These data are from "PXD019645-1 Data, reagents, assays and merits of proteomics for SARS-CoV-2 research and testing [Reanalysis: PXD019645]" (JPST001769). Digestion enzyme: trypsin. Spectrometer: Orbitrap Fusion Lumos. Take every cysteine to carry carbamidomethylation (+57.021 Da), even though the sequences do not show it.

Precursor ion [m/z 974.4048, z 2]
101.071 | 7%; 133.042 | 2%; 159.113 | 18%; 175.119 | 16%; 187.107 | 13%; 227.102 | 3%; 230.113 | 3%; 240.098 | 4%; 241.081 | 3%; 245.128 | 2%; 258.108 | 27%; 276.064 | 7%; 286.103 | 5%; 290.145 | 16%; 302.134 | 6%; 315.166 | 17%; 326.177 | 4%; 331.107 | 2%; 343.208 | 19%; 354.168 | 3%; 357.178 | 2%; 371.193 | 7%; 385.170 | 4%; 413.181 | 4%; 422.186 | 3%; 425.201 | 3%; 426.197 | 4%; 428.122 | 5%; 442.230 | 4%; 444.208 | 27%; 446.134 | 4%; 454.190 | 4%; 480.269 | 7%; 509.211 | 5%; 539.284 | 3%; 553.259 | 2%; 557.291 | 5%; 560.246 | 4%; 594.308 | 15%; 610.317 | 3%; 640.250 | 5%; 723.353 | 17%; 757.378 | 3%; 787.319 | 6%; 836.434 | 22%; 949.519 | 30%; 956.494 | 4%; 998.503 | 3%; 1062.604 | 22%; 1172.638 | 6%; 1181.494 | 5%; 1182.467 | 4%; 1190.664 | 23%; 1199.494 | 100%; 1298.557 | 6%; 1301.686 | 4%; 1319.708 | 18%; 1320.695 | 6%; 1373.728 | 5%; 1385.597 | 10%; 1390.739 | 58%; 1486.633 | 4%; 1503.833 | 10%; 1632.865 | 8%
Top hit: SVDCTSVPEWFMSSCR, confident, 99%
Precursor mass error: -0.5 ppm | Backbone bonds with an ion: 11 of 15 | Observed mass: 1946.795 Da
Labelled peaks: {"133.042": "imm(C(cam))", "159.113": "a2+", "175.119": "y1+", "187.107": "b2+", "302.134": "b3+", "413.181": "PEW internal", "422.186": "y3+", "509.211": "y4+", "560.246": "PEWF internal", "640.250": "y5+", "787.319": "y6+", "1181.494": "y9-H2O+", "1182.467": "y9-NH3+", "1199.494": "y9+", "1298.557": "y10+", "1385.597": "y11+", "1486.633": "y12+"}